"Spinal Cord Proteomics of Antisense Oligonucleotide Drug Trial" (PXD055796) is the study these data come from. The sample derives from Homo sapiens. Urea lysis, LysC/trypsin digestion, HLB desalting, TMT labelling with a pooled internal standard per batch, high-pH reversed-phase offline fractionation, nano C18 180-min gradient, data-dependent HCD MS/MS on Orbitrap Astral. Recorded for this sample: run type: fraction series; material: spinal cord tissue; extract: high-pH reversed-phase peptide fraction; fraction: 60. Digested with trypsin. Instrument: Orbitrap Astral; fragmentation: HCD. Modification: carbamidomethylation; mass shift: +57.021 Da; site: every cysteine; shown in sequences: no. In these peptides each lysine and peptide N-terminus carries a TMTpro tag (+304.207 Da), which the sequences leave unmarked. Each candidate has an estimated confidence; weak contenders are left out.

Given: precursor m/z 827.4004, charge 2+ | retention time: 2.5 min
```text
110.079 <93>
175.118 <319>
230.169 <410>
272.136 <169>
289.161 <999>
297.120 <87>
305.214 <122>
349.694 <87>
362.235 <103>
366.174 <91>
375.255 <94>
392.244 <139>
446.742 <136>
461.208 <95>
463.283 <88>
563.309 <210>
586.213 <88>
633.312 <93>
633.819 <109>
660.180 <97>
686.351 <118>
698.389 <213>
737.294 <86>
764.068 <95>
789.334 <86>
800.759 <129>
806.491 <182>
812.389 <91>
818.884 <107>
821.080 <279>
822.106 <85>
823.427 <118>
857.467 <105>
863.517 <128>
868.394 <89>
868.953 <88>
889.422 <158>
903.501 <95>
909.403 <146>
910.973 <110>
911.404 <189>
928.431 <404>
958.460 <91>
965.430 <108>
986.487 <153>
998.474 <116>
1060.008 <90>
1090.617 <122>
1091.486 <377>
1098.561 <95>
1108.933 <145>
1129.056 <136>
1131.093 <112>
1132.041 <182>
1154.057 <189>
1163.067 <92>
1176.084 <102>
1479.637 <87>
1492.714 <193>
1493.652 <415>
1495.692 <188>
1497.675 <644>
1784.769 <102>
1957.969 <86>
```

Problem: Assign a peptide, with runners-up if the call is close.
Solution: SGNYPPCIGDNR [99%]

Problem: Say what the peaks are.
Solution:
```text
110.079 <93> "unknown"
175.118 <319> "y1"
230.169 <410> "unknown"
272.136 <169> "y2-NH3"
289.161 <999> "y2"
297.120 <87> "unknown"
305.214 <122> "tag ion"
349.694 <87> "unknown"
362.235 <103> "unknown"
366.174 <91> "unknown"
375.255 <94> "unknown"
392.244 <139> "b1"
446.742 <136> "unknown"
461.208 <95> "y4"
463.283 <88> "unknown"
563.309 <210> "b3"
586.213 <88> "unknown"
633.312 <93> "unknown"
633.819 <109> "unknown"
660.180 <97> "unknown"
686.351 <118> "unknown"
698.389 <213> "unknown"
737.294 <86> "unknown"
764.068 <95> "unknown"
789.334 <86> "unknown"
800.759 <129> "unknown"
806.491 <182> "unknown"
812.389 <91> "unknown"
818.884 <107> "parent-NH3 2+"
821.080 <279> "unknown"
822.106 <85> "unknown"
823.427 <118> "b5"
857.467 <105> "unknown"
863.517 <128> "unknown"
868.394 <89> "unknown"
868.953 <88> "unknown"
889.422 <158> "unknown"
903.501 <95> "unknown"
909.403 <146> "unknown"
910.973 <110> "unknown"
911.404 <189> "y8-NH3"
928.431 <404> "y8"
958.460 <91> "unknown"
965.430 <108> "unknown"
986.487 <153> "unknown"
998.474 <116> "unknown"
1060.008 <90> "unknown"
1090.617 <122> "unknown"
1091.486 <377> "y9"
1098.561 <95> "unknown"
1108.933 <145> "unknown"
1129.056 <136> "unknown"
1131.093 <112> "unknown"
1132.041 <182> "unknown"
1154.057 <189> "unknown"
1163.067 <92> "unknown"
1176.084 <102> "unknown"
1479.637 <87> "unknown"
1492.714 <193> "unknown"
1493.652 <415> "unknown"
1495.692 <188> "unknown"
1497.675 <644> "unknown"
1784.769 <102> "unknown"
1957.969 <86> "unknown"
```

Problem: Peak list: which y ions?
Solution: y1, y2, y4, y8 and y9.

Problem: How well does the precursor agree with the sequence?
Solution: Against the calculated m/z of 827.4023, the error is -2.4 ppm.

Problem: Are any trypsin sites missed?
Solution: None present.